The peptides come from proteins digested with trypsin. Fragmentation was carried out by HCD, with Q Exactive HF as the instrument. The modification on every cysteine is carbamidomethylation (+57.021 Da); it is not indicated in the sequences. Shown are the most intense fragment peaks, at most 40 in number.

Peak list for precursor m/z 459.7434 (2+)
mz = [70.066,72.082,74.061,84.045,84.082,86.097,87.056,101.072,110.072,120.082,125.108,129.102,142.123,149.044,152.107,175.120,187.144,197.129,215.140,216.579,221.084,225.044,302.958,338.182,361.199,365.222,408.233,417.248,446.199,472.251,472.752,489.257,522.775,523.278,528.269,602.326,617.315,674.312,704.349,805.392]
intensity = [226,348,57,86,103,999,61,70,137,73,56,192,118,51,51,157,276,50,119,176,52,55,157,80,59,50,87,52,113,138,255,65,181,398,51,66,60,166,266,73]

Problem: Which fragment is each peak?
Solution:
m/z 175.120: y1 +R
m/z 361.199: y2 +W
m/z 489.257: y3 +Q
m/z 617.315: y4 +Q
m/z 704.349: y5 +S
m/z 805.392: y6 +T
m/z 215.140: b2 +LT
m/z 197.129: b2-H2O
m/z 187.144: a2
m/z 74.061: immonium T
m/z 84.045: immonium Q-NH3
m/z 86.097: immonium L/I
m/z 101.072: immonium Q

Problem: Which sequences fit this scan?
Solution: LTSQQWR
Probability: 99%
Alternative assignments: none found

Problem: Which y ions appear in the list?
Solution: y1, y2, y3, y4, y5 and y6.